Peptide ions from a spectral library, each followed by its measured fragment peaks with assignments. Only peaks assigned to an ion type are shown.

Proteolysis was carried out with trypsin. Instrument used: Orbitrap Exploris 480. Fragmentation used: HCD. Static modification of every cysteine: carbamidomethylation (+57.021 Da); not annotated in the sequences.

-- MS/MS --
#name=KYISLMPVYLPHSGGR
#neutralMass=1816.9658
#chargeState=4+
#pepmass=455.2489
m/z  intensità  assegnazione
136.076  186  immonium Y
169.134  597  int. PV-CO
175.120  42  y1
183.150  48  int. LP-CO
197.128  462  int. PV
201.124  42  int. IS
211.146  32  int. LP
217.137  126  int. LM-CO
235.119  99  int. PH
235.146  81  int. VY-CO
245.132  30  int. LM
249.159  130  int. YI-CO
257.131  95  y5^2
263.139  120  int. VY
264.173  26  a2
277.154  48  int. YI
289.161  38  y3
296.653  73  y6-H2O^2
305.656  388  y6^2
360.192  359  b6-NH3^2
361.530  148  y10^3
376.193  140  y4
387.242  36  b3-H2O
405.251  96  b3
443.730  83  y8^2
473.277  75  int. PVYL
474.275  93  b4-H2O
492.282  74  b4
493.270  79  y9^2
513.250  99  y5
541.787  118  y10^2
570.327  35  int. PVYLP
577.371  89  a5
587.352  118  b5-H2O
592.295  37  y6-H2O
593.282  51  y6-NH3
605.366  502  b5
610.305  1000  y6
723.392  159  y7
736.408  79  b6
886.453  367  y8
985.522  49  y9
Certainty: 0.99

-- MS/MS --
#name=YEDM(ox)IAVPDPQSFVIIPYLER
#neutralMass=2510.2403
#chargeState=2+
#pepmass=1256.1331
m/z  intensità  assegnazione
120.081  21  immonium F
136.076  115  immonium Y
175.119  87  y1
233.132  25  int. M(ox)I-CO
261.126  39  int. M(ox)I
263.069  84  int. DM(ox)
293.113  29  b2
332.163  44  int. M(ox)IA
374.102  58  int. EDM(ox)-H2O
376.153  62  int. DM(ox)I
392.111  61  int. EDM(ox)
408.140  98  b3
438.200  23  int. PDPQ
447.190  68  int. DM(ox)IA
505.194  32  int. EDM(ox)I
555.175  127  b4
604.257  34  b5-CH4SO
640.263  88  a5
660.336  27  y5-NH3
668.260  52  b5
675.299  107  b6-CH4SO
677.362  419  y5
711.299  39  a6
739.296  108  b6
774.367  76  b7-CH4SO
790.448  104  y6
810.370  30  a7
838.365  42  b7
903.531  64  y7
1002.599  43  y8
1149.669  27  y9
1236.697  47  y10
1461.811  864  y12
1576.837  23  y13
1656.870  22  y14-NH3
1673.895  1000  y14
1772.958  94  y15
1844.001  89  y16
Certainty: 0.99